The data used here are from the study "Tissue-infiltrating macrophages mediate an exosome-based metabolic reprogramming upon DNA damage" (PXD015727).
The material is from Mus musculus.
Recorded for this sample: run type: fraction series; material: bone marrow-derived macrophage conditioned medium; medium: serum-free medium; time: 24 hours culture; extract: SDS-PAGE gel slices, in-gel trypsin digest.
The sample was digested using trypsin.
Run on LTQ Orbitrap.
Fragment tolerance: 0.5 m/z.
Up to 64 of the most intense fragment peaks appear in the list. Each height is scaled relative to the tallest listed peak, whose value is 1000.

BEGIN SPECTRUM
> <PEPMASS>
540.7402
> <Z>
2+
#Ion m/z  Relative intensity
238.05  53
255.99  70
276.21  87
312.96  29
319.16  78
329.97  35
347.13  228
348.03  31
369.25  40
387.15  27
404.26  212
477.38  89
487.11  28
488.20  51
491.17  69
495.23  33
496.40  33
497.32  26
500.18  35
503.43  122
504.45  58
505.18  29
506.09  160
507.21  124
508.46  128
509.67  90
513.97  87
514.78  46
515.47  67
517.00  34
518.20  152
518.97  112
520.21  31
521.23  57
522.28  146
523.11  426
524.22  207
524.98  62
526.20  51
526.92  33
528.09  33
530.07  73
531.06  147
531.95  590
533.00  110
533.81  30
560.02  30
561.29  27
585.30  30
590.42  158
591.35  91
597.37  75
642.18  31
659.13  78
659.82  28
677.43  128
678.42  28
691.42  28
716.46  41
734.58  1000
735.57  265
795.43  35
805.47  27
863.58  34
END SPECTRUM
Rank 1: [Carbamidomethyl]-C[Carbamidomethyl]EGSSVQTR
P(correct): 90%
Share of listed intensity explained: 46%
Backbone bonds with an ion: 5 of 8
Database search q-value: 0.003
Protein match: Thrombospondin-1 (Thbs1, P35441)
Position in protein: 413-421
Species: Mus musculus
Residues whose order the peaks leave open: G3-S4, V6-Q7, T8-R9
Ion assignments: 276.21: y2+, 503.43: y4+, 590.42: y5+, 734.58: y7+, 863.58: y8+, 347.13: b2+, 491.17: b4+, 805.47: b7+, 716.46: y7-H2O+, 319.16: a2+, 404.26: b3+ or y3+, 677.43: y6+ or b6+, 531.95: p-H2O++, 735.57: y7+ iso1